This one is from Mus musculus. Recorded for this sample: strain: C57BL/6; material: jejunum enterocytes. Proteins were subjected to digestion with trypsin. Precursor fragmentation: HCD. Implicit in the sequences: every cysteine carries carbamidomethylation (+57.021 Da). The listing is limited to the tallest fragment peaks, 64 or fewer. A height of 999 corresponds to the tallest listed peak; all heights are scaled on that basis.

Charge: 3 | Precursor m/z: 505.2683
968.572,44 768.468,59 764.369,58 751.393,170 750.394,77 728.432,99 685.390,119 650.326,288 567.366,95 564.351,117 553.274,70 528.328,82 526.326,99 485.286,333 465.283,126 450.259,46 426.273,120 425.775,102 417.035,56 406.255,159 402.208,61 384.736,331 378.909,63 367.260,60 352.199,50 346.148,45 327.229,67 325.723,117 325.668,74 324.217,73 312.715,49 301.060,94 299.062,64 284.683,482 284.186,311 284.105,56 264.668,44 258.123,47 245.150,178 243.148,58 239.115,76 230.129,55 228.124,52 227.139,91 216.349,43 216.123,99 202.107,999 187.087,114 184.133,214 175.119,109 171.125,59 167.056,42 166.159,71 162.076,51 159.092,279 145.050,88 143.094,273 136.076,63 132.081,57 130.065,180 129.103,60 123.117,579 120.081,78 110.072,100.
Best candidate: HTLLVWNPSQYR
Probability correct: 99%
Other candidates: none found
Modified residues: none
Calculated monoisotopic mass: 1512.7837 Da
Precursor error: -0.4 ppm
Matched intensity: 17%
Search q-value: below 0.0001
Measured neutral mass: 1512.783 Da
Explained peaks: 110.072 (imm. H); 136.076 (imm. Y); 159.092 (imm. W); 175.119 (y1); 239.115 (b2); 325.668 (y5^2); 352.199 (b3); 465.283 (b4); 553.274 (y4); 564.351 (b5); 650.326 (y5); 764.369 (y6)